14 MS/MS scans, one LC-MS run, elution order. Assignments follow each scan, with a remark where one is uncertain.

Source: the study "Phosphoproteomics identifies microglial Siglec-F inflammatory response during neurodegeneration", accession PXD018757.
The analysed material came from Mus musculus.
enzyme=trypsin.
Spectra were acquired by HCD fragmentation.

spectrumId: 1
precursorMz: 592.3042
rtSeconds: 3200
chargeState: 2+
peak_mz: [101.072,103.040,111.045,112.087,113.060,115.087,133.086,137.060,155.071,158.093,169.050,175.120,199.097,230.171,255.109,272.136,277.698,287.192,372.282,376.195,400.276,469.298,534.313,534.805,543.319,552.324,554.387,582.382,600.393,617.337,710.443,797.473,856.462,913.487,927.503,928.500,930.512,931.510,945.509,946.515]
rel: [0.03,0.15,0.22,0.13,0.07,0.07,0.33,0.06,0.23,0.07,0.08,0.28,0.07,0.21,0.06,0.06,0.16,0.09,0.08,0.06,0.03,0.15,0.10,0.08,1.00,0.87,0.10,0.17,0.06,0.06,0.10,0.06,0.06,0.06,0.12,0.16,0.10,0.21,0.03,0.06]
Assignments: 175.12 -> y1 +R | 376.20 -> y3 +SN | 617.34 -> y5 +LQ | 287.19 -> b1 +[+229.1629]-G | 400.28 -> b2 +L | 158.09 -> y1-NH3 | 272.14 -> y2-NH3 | 469.30 -> b3-H3PO4 | 582.38 -> b4-H3PO4 | 710.44 -> b5-H3PO4 | 797.47 -> b6-H3PO4 | 372.28 -> a2 | 543.32 -> p-H3PO4++ | 101.07 -> imm. Q | 112.09 -> imm. R-NH3 | 230.17 -> whole tag
Rank 1: [+229.1629]-GLS[+79.9663]LQSNR
Conf.: secure
PTMs: a TMT 6/10/11-plex tag on the N-terminus and phosphorylation on S3; Formula: C43[13C]4H84N14[15N]O18P; Precursor mass error: -1.9 ppm; Bond coverage: 5 of 7; Source protein: Fasciculation and elongation protein zeta-1 (Fez1, Q8K0X8); Protein's organism: Mus musculus; Stretches of unproven order: L4-Q5, S6-N7

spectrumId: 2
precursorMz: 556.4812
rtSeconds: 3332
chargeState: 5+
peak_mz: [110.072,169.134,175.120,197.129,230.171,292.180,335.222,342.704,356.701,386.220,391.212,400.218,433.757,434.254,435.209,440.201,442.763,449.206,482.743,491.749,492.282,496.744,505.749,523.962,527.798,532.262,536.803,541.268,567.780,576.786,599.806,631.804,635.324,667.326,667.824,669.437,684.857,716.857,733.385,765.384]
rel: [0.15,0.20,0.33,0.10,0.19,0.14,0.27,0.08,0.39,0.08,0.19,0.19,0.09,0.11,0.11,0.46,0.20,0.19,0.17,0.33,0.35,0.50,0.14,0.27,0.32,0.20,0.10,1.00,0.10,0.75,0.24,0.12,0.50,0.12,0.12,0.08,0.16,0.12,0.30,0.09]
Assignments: 175.12 -> y1 +R | 669.44 -> y3 +K[+229.1629]H | 335.22 -> y3++ | 631.80 -> y8++ | 667.33 -> y9++ +A | 716.86 -> y10++ +V | 765.38 -> y11++ +P | 449.21 -> b5++ | 505.75 -> b6++ +I | 541.27 -> b7++ +A | 576.79 -> b8++ +A | 599.81 -> y8-CH4SO++ | 635.32 -> y9-CH4SO++ | 684.86 -> y10-CH4SO++ | 733.39 -> y11-CH4SO++ | 292.18 -> b3-H3PO4++ | 356.70 -> b4-H3PO4++ | 400.22 -> b5-H3PO4++ | 440.20 -> b5-H2O++ | 496.74 -> b6-H2O++ | 492.28 -> b7-H3PO4++ | 532.26 -> b7-H2O++ | 527.80 -> b8-H3PO4++ | 567.78 -> b8-H2O++ | 169.13 -> internal-PV-CO | 197.13 -> internal-PV | 110.07 -> imm. H | 230.17 -> whole tag | 667.82 -> y9++ 13C
Rank 1: [+229.1629]-RQS[+79.9663]ESIAAPPVASEDM[+15.9949]DK[+229.1629]HR
Conf.: probable
PTMs: a TMT 6/10/11-plex tag on the N-terminus, phosphorylation on S3, oxidation on M16 and a TMT 6/10/11-plex tag on K18; Formula: C107[13C]8H191N32[15N]2O41PS; Precursor mass error: +4.4 ppm; Bond coverage: 10 of 19; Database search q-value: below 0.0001; Source protein: DmX-like protein 2 (Dmxl2, Q8BPN8); Protein's organism: Mus musculus; Stretches of unproven order: R1-S5, S13-D17, K18-H19

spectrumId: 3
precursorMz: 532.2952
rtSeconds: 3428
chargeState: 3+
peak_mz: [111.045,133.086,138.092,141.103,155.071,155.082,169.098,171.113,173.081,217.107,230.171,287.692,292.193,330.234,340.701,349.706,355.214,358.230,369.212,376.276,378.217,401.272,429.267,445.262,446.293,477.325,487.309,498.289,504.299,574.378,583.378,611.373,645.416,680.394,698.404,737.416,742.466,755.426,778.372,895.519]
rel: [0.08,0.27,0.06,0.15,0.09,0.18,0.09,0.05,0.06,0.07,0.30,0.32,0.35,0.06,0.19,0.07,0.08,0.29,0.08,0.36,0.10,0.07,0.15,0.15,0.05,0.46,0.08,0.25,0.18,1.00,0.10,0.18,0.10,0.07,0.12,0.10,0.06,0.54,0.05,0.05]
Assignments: 376.28 -> y1 +K[+229.1629] | 477.33 -> y2 +T | 574.38 -> y3 +P | 287.69 -> y3++ | 645.42 -> y4 +A | 742.47 -> y5 +P | 358.23 -> b1 +[+229.1629]-Q | 429.27 -> b2 +A | 498.29 -> b3-H3PO4 | 611.37 -> b4-H3PO4 | 698.40 -> b5-H3PO4 | 778.37 -> b5-H2O | 755.43 -> b6-H3PO4 | 330.23 -> a1 | 401.27 -> a2 | 141.10 -> internal-PA-CO | 155.08 -> internal-GP | 169.10 -> internal-PA | 230.17 -> whole tag
Rank 1: [+229.1629]-QAS[+79.9663]ISGPAPTK[+229.1629]
Conf.: secure
PTMs: a TMT 6/10/11-plex tag on the N-terminus, phosphorylation on S3 and a TMT 6/10/11-plex tag on K11; Formula: C61[13C]8H118N15[15N]2O23P; Precursor mass error: +6.5 ppm; Bond coverage: 7 of 10; Source protein: Synapsin-1 (Syn1, O88935); Protein's organism: Mus musculus; Stretches of unproven order: S3-G6

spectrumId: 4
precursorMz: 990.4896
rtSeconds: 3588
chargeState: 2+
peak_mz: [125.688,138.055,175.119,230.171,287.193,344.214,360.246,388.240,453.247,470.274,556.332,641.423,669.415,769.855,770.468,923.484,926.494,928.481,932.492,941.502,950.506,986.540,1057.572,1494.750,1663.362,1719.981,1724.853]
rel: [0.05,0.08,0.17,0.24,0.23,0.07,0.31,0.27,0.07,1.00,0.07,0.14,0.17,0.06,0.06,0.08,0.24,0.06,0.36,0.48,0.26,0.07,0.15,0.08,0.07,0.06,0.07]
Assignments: 175.12 -> y1 +R | 470.27 -> y4 +PPT | 287.19 -> b1 +[+229.1629]-G | 388.24 -> b2 +T | 556.33 -> b4 +PA | 669.42 -> b5 +L | 770.47 -> b6 +T | 986.54 -> b8 +SE | 1057.57 -> b9 +A | 453.25 -> y4-NH3 | 1494.75 -> y15-H3PO4 | 360.25 -> a2 | 641.42 -> a5 | 941.50 -> p-H3PO4++ | 230.17 -> whole tag
Rank 1: [+229.1629]-GTPALTSEAAQSS[+79.9663]PPTR
Conf.: probable
Other possibilities: [+229.1629]-GTPALTSEAAQS[+79.9663]SPPTR [outside chance]
The site of the modification is ambiguous.
PTMs: a TMT 6/10/11-plex tag on the N-terminus and phosphorylation on S13; Formula: C77[13C]4H136N22[15N]O32P; Precursor mass error: +4.2 ppm; Bond coverage: 9 of 16; Source protein: Ras-associating and dilute domain-containing protein (Radil, Q69Z89); Protein's organism: Mus musculus; Stretches of unproven order: P3-A4, S7-E8, A10-S13, P14-T16

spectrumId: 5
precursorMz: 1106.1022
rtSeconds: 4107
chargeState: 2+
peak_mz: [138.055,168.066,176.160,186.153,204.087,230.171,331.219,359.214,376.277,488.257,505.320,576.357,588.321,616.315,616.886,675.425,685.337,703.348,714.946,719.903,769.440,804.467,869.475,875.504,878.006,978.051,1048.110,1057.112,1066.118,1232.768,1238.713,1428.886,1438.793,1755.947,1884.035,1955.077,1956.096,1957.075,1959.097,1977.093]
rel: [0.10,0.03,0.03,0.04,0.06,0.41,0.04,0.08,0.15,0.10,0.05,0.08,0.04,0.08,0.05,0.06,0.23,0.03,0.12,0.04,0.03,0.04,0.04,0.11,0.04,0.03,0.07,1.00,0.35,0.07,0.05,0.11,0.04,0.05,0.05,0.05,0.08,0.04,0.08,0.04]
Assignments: 376.28 -> y1 +K[+229.1629] | 505.32 -> y2 +E | 576.36 -> y3 +A | 675.43 -> y4 +V | 804.47 -> y5 +E | 875.50 -> y6 +A | 1232.77 -> y7 +K[+229.1629] | 616.89 -> y7++ | 1428.89 -> y9 +PV | 714.95 -> y9++ | 359.21 -> b1 +[+229.1629]-E | 488.26 -> b2 +E | 616.32 -> b3 +Q | 878.01 -> y12-H3PO4++ | 685.34 -> b4-H3PO4 | 1238.71 -> b7-H3PO4 | 1438.79 -> b9-H3PO4 | 719.90 -> b9-H3PO4++ | 769.44 -> b10-H3PO4++ | 869.48 -> b12-H3PO4++ | 331.22 -> a1 | 588.32 -> a3 | 1057.11 -> p-H3PO4++ | 230.17 -> whole tag
Rank 1: [+229.1629]-EEQS[+79.9663]PVK[+229.1629]AEVAEK[+229.1629]
Conf.: secure
PTMs: a TMT 6/10/11-plex tag on the N-terminus, phosphorylation on S4, a TMT 6/10/11-plex tag on K7 and a TMT 6/10/11-plex tag on K13; Formula: C85[13C]12H163N19[15N]3O33P; Precursor mass error: +4.3 ppm; Bond coverage: 11 of 12; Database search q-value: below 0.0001; Source protein: Microtubule-associated protein 1B (Map1b, P14873); Protein's organism: Mus musculus; Stretches of unproven order: P5-V6

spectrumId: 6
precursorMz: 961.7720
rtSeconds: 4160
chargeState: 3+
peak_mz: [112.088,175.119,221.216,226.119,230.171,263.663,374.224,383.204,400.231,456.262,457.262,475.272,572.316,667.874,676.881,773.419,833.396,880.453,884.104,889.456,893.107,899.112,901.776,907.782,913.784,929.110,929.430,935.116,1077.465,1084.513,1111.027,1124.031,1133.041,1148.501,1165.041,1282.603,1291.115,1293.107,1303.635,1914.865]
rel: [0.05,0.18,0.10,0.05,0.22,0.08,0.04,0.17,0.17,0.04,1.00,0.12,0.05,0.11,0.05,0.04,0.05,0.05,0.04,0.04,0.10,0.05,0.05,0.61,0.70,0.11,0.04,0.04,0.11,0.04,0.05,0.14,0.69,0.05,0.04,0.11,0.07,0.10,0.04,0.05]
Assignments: 175.12 -> y1 +R | 400.23 -> y3 +PQ | 833.40 -> y7 | 1077.47 -> y9 +DE | 1148.50 -> y10 +A | 374.22 -> b2 +[+229.1629]-SG | 475.27 -> b3 +T | 383.20 -> y3-NH3 | 457.26 -> b3-H2O | 929.11 -> p-H3PO4+++ | 112.09 -> imm. R-NH3 | 230.17 -> whole tag
Rank 1: [+229.1629]-SGTPPRPGS[+79.9663]VTNM[+15.9949]QADEC[+57.0215]TATPQR
Conf.: outside chance
Other possibilities: [+229.1629]-SGTPPRPGSVT[+79.9663]NM[+15.9949]QADEC[+57.0215]TATPQR [outside chance]; [+229.1629]-SGT[+79.9663]PPRPGSVTNM[+15.9949]QADEC[+57.0215]TATPQR [outside chance]
The site of the modification is ambiguous.
Source protein: Serine/arginine repetitive matrix protein 2 (Srrm2, Q8BTI8); Protein's organism: Mus musculus

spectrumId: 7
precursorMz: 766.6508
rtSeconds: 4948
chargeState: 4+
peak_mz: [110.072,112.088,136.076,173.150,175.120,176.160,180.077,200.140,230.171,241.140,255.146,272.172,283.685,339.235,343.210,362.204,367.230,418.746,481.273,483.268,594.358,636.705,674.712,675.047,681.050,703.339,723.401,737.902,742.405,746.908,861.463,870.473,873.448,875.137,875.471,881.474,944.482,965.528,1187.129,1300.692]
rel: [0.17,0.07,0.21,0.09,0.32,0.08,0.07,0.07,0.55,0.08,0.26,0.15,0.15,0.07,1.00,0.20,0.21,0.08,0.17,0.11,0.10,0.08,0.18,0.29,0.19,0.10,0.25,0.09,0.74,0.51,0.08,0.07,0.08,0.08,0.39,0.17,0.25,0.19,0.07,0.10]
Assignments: 175.12 -> y1 +R | 272.17 -> y2 +P | 343.21 -> y3 +A | 703.34 -> y7 | 873.45 -> y9 +GI | 944.48 -> y10 +A | 367.23 -> b1 +[+229.1629]-H | 481.27 -> b2 +N | 241.14 -> b2++ | 594.36 -> b3 +I | 723.40 -> b4 +E | 362.20 -> b4++ | 418.75 -> b5++ +I | 965.53 -> b6 +E | 483.27 -> b6++ | 255.15 -> y2-NH3 | 339.24 -> a1 | 110.07 -> imm. H | 112.09 -> imm. R-NH3 | 136.08 -> imm. Y | 230.17 -> whole tag
Rank 1: [+229.1629]-HNIEIEYVPRK[+229.1629]S[+79.9663]DAGISSADAPR
Conf.: favoured
Other possibilities: [+229.1629]-HNIEIEY[+79.9663]VPRK[+229.1629]SDAGISSADAPR [outside chance]
The site of the modification is ambiguous.
Source protein: Leucine-rich repeat and immunoglobulin-like domain-containing nogo receptor-interacting protein 1 (Lingo1, Q9D1T0); Protein's organism: Mus musculus

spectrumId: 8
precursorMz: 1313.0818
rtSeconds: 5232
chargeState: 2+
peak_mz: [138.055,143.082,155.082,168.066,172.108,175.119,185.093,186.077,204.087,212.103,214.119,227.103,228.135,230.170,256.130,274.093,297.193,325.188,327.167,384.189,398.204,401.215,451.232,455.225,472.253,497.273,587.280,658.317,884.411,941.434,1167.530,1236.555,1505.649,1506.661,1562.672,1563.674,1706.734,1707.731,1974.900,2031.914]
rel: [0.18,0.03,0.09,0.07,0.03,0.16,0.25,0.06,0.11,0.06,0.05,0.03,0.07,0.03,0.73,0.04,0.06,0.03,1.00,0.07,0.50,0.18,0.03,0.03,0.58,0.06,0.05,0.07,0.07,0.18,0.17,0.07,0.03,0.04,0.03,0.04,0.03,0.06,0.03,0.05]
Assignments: 175.12 -> y1 +R | 401.22 -> y3 +PE | 472.25 -> y4 +A | 587.28 -> y5 +D | 658.32 -> y6 +A | 884.41 -> y8 +PE | 941.43 -> y9 +G | 1167.53 -> y11 +PE | 185.09 -> b2 +[+42.0106]-AA | 256.13 -> b3 +A | 327.17 -> b4 +A | 398.20 -> b5 +A | 497.27 -> b6 +V | 384.19 -> y3-NH3 | 455.23 -> y4-NH3 | 1236.56 -> y12-H3PO4 | 1505.65 -> y15-H3PO4 | 1562.67 -> y16-H3PO4 | 1706.73 -> y18-H3PO4 | 228.14 -> a3 | 143.08 -> internal-AA | 155.08 -> internal-GP | 212.10 -> internal-GPG | 214.12 -> internal-AAA | 227.10 -> internal-PE | 325.19 -> internal-AVGP | 1506.66 -> y15-H3PO4 13C | 1563.67 -> y16-H3PO4 13C | 1707.73 -> y18-H3PO4 13C
Rank 1: [+42.0106]-AAAAAVGPGLGSGPGDS[+79.9663]PEGPEADAPER
Conf.: secure
PTMs: acetylation on the N-terminus and phosphorylation on S17; Formula: C106H166N31O45P; Precursor mass error: +3.8 ppm; Bond coverage: 13 of 27; Source protein: Vacuolar protein sorting-associated protein 51 homolog (Vps51, Q3UVL4); Protein's organism: Mus musculus; Stretches of unproven order: A1-A2, G7-S17, P18-E19, P21-E22, P26-E27

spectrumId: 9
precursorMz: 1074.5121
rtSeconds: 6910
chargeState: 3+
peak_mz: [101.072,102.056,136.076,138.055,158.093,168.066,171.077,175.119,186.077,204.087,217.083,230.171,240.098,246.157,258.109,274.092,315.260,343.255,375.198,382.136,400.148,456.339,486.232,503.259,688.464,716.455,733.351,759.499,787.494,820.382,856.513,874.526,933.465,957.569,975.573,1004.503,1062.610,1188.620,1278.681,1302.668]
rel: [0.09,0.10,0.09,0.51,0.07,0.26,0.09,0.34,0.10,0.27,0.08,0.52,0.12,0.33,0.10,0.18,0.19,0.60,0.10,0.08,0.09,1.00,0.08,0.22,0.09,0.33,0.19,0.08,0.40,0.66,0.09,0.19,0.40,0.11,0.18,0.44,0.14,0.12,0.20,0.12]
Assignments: 175.12 -> y1 +R | 246.16 -> y2 +A | 375.20 -> y3 +E | 503.26 -> y4 +Q | 733.35 -> y6 +TE | 820.38 -> y7 +S | 933.47 -> y8 +L | 1004.50 -> y9 +A | 1188.62 -> y11 +IA | 1302.67 -> y12 +N | 343.26 -> b1 +[+229.1629]-I | 456.34 -> b2 +L | 716.46 -> b4 +PY | 787.49 -> b5 +A | 874.53 -> b6 +S | 975.57 -> b7 +T | 1062.61 -> b8 +S | 1278.68 -> b10 +SE | 158.09 -> y1-NH3 | 486.23 -> y4-NH3 | 856.51 -> b6-H2O | 957.57 -> b7-H2O | 315.26 -> a1 | 688.46 -> a4 | 759.50 -> a5 | 217.08 -> internal-SE | 240.10 -> internal-EQ-H2O | 258.11 -> internal-EQ | 101.07 -> imm. Q | 102.06 -> imm. E | 136.08 -> imm. Y | 230.17 -> whole tag
Rank 1: [+229.1629]-ILPYASTSSEGS[+79.9663]NSTDNIAALSTEQEAR
Conf.: outside chance
Other possibilities: [+229.1629]-ILPYASTSSEGSNS[+79.9663]TDNIAALSTEQEAR [outside chance]; [+229.1629]-ILPYASTSSEGSNST[+79.9663]DNIAALSTEQEAR [outside chance]
The site of the modification is ambiguous.
Source protein: NHS-like protein 2 (Nhsl2, B1AXH1); Protein's organism: Mus musculus

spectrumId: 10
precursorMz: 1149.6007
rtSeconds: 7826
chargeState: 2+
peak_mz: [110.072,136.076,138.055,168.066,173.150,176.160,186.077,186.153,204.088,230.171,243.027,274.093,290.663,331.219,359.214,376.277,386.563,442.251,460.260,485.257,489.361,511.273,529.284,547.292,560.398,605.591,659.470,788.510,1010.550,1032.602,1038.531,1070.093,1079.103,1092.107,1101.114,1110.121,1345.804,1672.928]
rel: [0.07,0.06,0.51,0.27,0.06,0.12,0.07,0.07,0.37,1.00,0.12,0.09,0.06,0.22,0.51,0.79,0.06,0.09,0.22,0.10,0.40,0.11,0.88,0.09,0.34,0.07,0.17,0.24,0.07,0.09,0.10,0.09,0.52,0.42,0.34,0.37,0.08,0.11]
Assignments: 376.28 -> y1 +K[+229.1629] | 489.36 -> y2 +L | 560.40 -> y3 +A | 659.47 -> y4 +V | 788.51 -> y5 +E | 359.21 -> b1 +[+229.1629]-E | 460.26 -> b2 +T | 442.25 -> b2-H2O | 529.28 -> b3-H3PO4 | 331.22 -> a1 | 230.17 -> whole tag
Rank 1: [+229.1629]-ETS[+79.9663]PETSLIQDEVALK[+229.1629]
Conf.: uncertain
Other possibilities: [+229.1629]-ETSPET[+79.9663]SLIQDEVALK[+229.1629] [outside chance]; [+229.1629]-ETSPETS[+79.9663]LIQDEVALK[+229.1629] [outside chance]
The site of the modification is ambiguous.
Source protein: Microtubule-associated protein 2 (Map2, P20357); Protein's organism: Mus musculus

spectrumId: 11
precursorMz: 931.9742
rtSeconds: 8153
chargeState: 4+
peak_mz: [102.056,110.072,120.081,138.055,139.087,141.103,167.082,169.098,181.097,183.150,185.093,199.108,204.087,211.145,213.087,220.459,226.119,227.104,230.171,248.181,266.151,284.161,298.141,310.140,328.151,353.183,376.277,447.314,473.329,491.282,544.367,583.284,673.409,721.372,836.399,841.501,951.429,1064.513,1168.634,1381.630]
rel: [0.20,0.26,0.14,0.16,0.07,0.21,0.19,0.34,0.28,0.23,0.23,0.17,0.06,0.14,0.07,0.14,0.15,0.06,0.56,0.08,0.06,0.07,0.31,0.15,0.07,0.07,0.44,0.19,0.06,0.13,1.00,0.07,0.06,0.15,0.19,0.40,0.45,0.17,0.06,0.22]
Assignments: 376.28 -> y1 +K[+229.1629] | 447.31 -> y2 +A | 544.37 -> y3 +P | 673.41 -> y4 +E | 841.50 -> y6 +PA | 1168.63 -> y9 +PTE | 491.28 -> b3 +[+229.1629]-GGF | 721.37 -> b5 +TE | 836.40 -> b6 +D | 951.43 -> b7 +D | 1064.51 -> b8 +L | 1381.63 -> b11 +TTD | 141.10 -> internal-PA-CO | 167.08 -> internal-PS-H2O | 169.10 -> internal-PA | 181.10 -> internal-TP-H2O | 183.15 -> internal-PL-CO | 185.09 -> internal-PS | 199.11 -> internal-TP | 211.15 -> internal-PL | 213.09 -> internal-DP | 227.10 -> internal-EP | 266.15 -> internal-PSV-H2O | 284.16 -> internal-PSV | 298.14 -> internal-EPA | 310.14 -> internal-PTE-H2O | 328.15 -> internal-PTE | 102.06 -> imm. E | 120.08 -> imm. F | 230.17 -> whole tag
Rank 1: [+229.1629]-GGFTEDDLTTDPLLSTS[+79.9663]PSVITPTEPAEPAK[+229.1629]
Conf.: uncertain
Other possibilities: [+229.1629]-GGFTEDDLTTDPLLSTSPSVIT[+79.9663]PTEPAEPAK[+229.1629] [outside chance]; [+229.1629]-GGFTEDDLTTDPLLS[+79.9663]TSPSVITPTEPAEPAK[+229.1629] [outside chance]; [+229.1629]-GGFTEDDLTTDPLLSTSPS[+79.9663]VITPTEPAEPAK[+229.1629] [outside chance]
The site of the modification is ambiguous.

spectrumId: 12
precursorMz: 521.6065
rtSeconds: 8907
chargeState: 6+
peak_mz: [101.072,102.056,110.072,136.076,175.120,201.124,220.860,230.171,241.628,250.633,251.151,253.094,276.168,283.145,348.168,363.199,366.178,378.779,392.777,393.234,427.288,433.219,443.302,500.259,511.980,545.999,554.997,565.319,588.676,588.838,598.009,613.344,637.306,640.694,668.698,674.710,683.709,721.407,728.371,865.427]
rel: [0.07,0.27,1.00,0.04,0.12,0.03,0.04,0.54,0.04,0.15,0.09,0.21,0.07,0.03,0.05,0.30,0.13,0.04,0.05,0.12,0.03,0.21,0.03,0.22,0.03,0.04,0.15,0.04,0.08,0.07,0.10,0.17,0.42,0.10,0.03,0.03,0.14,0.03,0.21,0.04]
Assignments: 175.12 -> y1 +R | 276.17 -> y2 +T | 363.20 -> y3 +S | 500.26 -> y4 +H | 250.63 -> y4++ | 613.34 -> y5 +I | 728.37 -> y6 +D | 865.43 -> y7 +H | 433.22 -> y7++ | 393.23 -> b1 +[+229.1629]-Y | 637.31 -> b3 +ED | 241.63 -> y4-H2O++ | 588.84 -> b6-H3PO4++ | 251.15 -> internal-LH | 253.09 -> internal-HD | 366.18 -> internal-LHD | 101.07 -> imm. Q | 102.06 -> imm. E | 110.07 -> imm. H | 136.08 -> imm. Y | 230.17 -> whole tag
Rank 1: [+229.1629]-YEDIK[+229.1629]S[+79.9663]K[+229.1629]EEQELHDIHSTR
Conf.: secure
PTMs: a TMT 6/10/11-plex tag on the N-terminus, a TMT 6/10/11-plex tag on K5, phosphorylation on S6 and a TMT 6/10/11-plex tag on K7; Formula: C124[13C]12H218N32[15N]3O46P; Precursor mass error: +3.4 ppm; Bond coverage: 9 of 18; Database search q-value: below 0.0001; Source protein: Neuronal membrane glycoprotein M6-a (Gpm6a, P35802); Protein's organism: Mus musculus; Stretches of unproven order: E2-D3, I4-L12

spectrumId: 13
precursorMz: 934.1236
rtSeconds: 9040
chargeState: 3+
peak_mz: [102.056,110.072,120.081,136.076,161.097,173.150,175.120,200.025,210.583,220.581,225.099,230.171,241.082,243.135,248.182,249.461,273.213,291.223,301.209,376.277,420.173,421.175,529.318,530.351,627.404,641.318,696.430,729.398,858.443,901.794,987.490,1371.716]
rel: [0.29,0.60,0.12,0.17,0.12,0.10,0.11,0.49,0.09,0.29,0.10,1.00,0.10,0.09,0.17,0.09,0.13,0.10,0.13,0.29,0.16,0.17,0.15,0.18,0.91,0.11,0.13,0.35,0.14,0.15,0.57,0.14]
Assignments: 376.28 -> y1 +K[+229.1629] | 530.35 -> y3 +PG | 627.40 -> y4 +P | 301.21 -> b1 +[+229.1629]-A | 529.32 -> b3 +VE | 729.40 -> b5 +AE | 858.44 -> b6 +E | 987.49 -> b7 +E | 1371.72 -> b11 | 696.43 -> y5-H3PO4 | 273.21 -> a1 | 243.14 -> internal-EL | 102.06 -> imm. E | 110.07 -> imm. H | 136.08 -> imm. Y | 230.17 -> whole tag
Rank 1: [+229.1629]-AVEAEEELTVAYGYDHS[+79.9663]PPGK[+229.1629]
Conf.: probable
PTMs: a TMT 6/10/11-plex tag on the N-terminus, phosphorylation on S17 and a TMT 6/10/11-plex tag on K21; Formula: C116[13C]8H189N26[15N]2O43P; Precursor mass error: +2.8 ppm; Bond coverage: 9 of 20; Source protein: Histone-lysine N-methyltransferase SETD7 (Setd7, Q8VHL1); Protein's organism: Mus musculus; Stretches of unproven order: V2-E3, A4-E5, L8-A11, Y12-S17, P19-G20

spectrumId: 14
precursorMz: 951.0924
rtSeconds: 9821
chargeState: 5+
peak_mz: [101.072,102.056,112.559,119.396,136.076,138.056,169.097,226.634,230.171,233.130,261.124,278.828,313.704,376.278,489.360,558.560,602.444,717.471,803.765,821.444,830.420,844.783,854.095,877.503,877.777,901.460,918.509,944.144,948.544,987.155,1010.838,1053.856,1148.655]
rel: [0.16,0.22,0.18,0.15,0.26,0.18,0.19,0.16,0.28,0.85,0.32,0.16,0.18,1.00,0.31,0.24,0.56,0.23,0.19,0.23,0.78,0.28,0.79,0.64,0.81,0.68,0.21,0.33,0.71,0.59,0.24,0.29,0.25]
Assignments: 376.28 -> y1 +K[+229.1629] | 489.36 -> y2 +I | 602.44 -> y3 +L | 717.47 -> y4 +D | 877.50 -> y5 +C[+57.0215] | 948.54 -> y6 +A | 1148.66 -> y8 +SI | 830.42 -> b15+++ | 854.10 -> b16+++ +A | 877.78 -> b17+++ +A | 901.46 -> b18+++ +A | 944.14 -> b19+++ +Q | 987.16 -> b20+++ +E | 1010.84 -> b21+++ +A | 1053.86 -> b22+++ +E | 169.10 -> internal-AP | 233.13 -> internal-PY-CO | 261.12 -> internal-PY | 101.07 -> imm. Q | 102.06 -> imm. E | 136.08 -> imm. Y | 230.17 -> whole tag
Rank 1: [+229.1629]-TS[+79.9663]DSK[+229.1629]EEIK[+229.1629]EPESFNAAAQEAEAPYISIAC[+57.0215]DLIK[+229.1629]
Conf.: outside chance
Other possibilities: [+229.1629]-TSDSK[+229.1629]EEIK[+229.1629]EPES[+79.9663]FNAAAQEAEAPYISIAC[+57.0215]DLIK[+229.1629] [outside chance]; [+229.1629]-TSDS[+79.9663]K[+229.1629]EEIK[+229.1629]EPESFNAAAQEAEAPYISIAC[+57.0215]DLIK[+229.1629] [outside chance]; [+229.1629]-T[+79.9663]SDSK[+229.1629]EEIK[+229.1629]EPESFNAAAQEAEAPYISIAC[+57.0215]DLIK[+229.1629] [outside chance]
The site of the modification is ambiguous.
Source protein: Reticulon-4 (Rtn4, Q99P72); Protein's organism: Mus musculus